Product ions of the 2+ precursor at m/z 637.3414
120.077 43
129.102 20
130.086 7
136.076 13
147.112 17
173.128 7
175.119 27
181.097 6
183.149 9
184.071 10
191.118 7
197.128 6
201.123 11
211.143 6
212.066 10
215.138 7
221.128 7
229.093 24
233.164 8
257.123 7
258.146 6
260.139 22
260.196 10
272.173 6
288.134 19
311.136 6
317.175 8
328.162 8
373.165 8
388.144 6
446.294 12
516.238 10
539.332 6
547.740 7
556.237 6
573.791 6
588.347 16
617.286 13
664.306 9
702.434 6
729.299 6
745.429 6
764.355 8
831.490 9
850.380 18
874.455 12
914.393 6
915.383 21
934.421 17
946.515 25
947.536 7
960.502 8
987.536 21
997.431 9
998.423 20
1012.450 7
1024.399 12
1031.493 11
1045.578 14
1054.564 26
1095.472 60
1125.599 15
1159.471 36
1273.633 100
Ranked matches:
- NNVDSNALSVLK, confident, 99%
Modified residues: none
Calculated mass: 1272.6674 Da
Precursor error: +0.7 ppm
Cleavages seen: 6 of 11
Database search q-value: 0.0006
Source protein: Acyl-CoA dehydrogenase/oxidase N-terminal domain-containing protein (g.19218, A0A1B6GAU8)
Location: 90-101
Precursor neutral mass: 1272.668 Da
Order not fixed by the main ion series: S5-L8, S9-V10
Peak identities: 129.102 -> y1-H2O, 130.086 -> y1-NH3, 147.112 -> y1, 212.066 -> b2-NH3, 229.093 -> b2, 260.196 -> y2, 311.136 -> b3-NH3, 328.162 -> b3, 446.294 -> y4, 831.490 -> y8, 946.515 -> y9, 1045.578 -> y10

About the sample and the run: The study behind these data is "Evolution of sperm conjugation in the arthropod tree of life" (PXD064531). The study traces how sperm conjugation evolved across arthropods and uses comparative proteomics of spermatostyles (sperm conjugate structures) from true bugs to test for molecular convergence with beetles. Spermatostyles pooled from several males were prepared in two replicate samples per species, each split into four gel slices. Sample details: organism: Cuerna striata; material: spermatostyles (pooled from several males); extract: SDS-PAGE gel slice, in-gel tryptic digest; fraction: gel slice 2. Digestion was done with trypsin. Mass spectrometer used: Orbitrap Fusion Lumos.